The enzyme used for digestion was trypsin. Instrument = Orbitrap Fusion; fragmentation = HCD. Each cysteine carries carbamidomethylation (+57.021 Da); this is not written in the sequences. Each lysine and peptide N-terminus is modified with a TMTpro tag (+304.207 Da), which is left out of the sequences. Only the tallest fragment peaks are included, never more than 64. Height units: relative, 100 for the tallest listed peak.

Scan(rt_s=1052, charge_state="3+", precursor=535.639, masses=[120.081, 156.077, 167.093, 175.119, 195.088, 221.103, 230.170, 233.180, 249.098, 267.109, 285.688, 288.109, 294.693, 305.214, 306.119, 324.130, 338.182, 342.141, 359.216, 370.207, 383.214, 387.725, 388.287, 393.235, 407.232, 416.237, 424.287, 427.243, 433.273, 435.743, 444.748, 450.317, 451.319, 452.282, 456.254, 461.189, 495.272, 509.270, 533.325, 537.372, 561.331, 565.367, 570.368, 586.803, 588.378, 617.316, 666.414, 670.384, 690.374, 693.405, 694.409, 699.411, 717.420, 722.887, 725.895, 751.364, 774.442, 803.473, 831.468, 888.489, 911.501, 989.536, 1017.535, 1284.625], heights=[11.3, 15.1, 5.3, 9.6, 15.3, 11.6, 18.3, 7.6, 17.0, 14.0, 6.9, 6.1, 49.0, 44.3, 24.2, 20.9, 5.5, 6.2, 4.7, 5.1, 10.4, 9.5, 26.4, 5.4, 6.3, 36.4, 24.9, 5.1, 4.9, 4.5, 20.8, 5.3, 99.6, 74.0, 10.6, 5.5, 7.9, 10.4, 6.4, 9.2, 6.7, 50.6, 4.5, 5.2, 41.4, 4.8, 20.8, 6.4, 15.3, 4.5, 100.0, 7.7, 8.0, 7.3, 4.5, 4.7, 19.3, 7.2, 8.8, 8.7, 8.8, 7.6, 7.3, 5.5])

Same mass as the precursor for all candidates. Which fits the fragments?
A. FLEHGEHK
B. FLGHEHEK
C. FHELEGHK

FLEHGEHK, option A. Number of matched b and y ions: 18 for A, 7 for B and 10 for C.

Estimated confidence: 0.99
Peak identities:
120.081 immonium F
167.093 internal-HG-CO
195.088 internal-HG
249.098 internal-EH-H2O
267.109 internal-EH
294.693 y2++
305.214 tag ion
306.119 internal-EHG-H2O
324.130 internal-EHG
359.216 y3++
387.725 y4++
407.232 b4-H2O++
416.237 b4++
424.287 a1
435.743 b5-H2O++
444.748 b5++
451.319 y1
452.282 b1
456.254 y5++
461.189 internal-HGEH
509.270 b6++
537.372 a2
565.367 b2
570.368 y2-H2O
588.378 y2
666.414 a3
694.409 b3
699.411 y3-H2O
717.420 y3
774.442 y4
803.473 a4
831.468 b4
888.489 b5
911.501 y5
989.536 a6
1017.535 b6